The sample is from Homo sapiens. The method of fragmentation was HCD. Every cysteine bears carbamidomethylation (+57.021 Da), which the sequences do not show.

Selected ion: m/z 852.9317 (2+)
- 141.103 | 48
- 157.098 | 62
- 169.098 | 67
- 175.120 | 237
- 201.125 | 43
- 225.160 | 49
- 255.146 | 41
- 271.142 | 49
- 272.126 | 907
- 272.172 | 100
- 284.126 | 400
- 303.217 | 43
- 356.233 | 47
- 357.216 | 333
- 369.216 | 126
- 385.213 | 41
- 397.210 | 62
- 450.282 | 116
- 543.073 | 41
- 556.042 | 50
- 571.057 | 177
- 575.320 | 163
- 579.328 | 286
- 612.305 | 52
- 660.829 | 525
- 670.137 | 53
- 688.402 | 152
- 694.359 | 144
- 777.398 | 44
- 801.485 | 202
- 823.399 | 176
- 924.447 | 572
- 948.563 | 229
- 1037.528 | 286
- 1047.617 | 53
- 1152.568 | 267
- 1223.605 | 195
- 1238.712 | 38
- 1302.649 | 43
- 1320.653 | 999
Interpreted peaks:
175.120 y1
303.217 y2
450.282 y3
579.328 y4
694.359 y5
823.399 y6
924.447 y7
1037.528 y8
1152.568 y9
1223.605 y10
612.305 y10(2+)
1320.653 y11
660.829 y11(2+)
157.098 b2
272.126 b3
385.213 b4
1302.649 y11-18
357.216 a4
141.103 internal-PA-28
169.098 internal-PA
284.126 internal-PAD
397.210 internal-N[Deamidated]LPA
Likeliest peptide: VGN[Deamidated]LPADITEDEFKR
Estimated confidence: 99%
Runners-up: none found
Modifications: deamidation on N3
Calculated monoisotopic mass: 1703.8366 Da
Precursor error: +7.2 ppm
Bonds covered: 13 of 14
Protein match: Splicing factor, proline- and glutamine-rich (SFPQ, P23246)
Taxon: Homo sapiens
Measured neutral mass: 1703.849 Da
Residues whose order the peaks leave open: V1-G2